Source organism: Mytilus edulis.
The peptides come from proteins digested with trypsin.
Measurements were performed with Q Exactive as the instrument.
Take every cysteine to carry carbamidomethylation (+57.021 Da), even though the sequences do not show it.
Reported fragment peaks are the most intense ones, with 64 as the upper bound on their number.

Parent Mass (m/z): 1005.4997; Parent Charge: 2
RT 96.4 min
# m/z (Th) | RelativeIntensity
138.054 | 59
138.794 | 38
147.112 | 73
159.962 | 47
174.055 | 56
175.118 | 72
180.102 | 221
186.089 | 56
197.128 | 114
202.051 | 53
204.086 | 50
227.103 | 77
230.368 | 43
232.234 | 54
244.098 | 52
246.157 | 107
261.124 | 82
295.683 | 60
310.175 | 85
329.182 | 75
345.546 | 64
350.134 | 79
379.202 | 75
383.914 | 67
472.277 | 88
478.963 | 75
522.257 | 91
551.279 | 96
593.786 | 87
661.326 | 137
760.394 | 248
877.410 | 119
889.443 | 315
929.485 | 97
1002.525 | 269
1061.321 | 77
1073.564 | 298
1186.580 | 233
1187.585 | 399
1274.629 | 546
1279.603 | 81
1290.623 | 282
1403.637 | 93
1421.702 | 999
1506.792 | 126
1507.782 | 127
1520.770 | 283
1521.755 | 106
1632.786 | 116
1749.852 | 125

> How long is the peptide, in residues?
Residue count: 18.

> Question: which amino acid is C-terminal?
R (arginine).

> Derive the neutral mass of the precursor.
2008.985 Da, found by subtracting 1.00728 from the m/z and multiplying the difference by 2.

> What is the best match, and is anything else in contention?
LM[+15.9949]TQVFSNALEVTNAEAR (prob. 99%)

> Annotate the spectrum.
175.118 (y1) | 186.089 (internal NA) | 197.128 (b2-CH4SO) | 246.157 (y2) | 261.124 (b2) | 329.182 (internal TQV) | 661.326 (y6) | 760.394 (y7) | 889.443 (y8) | 1002.525 (y9) | 1073.564 (y10) | 1187.585 (y11) | 1274.629 (y12) | 1421.702 (y13) | 1520.770 (y14) | 1749.852 (y16)

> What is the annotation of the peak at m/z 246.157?
m/z 246.157 represents y2, namely the last 2 residues (AR), charge 1+.

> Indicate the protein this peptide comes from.
Uncharacterized protein (MEDL_54543, A0A8S3U979), residues 374 to 391.

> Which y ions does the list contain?
y1, y2, y6, y7, y8, y9, y10, y11, y12, y13, y14 and y16.

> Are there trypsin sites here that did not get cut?
None present.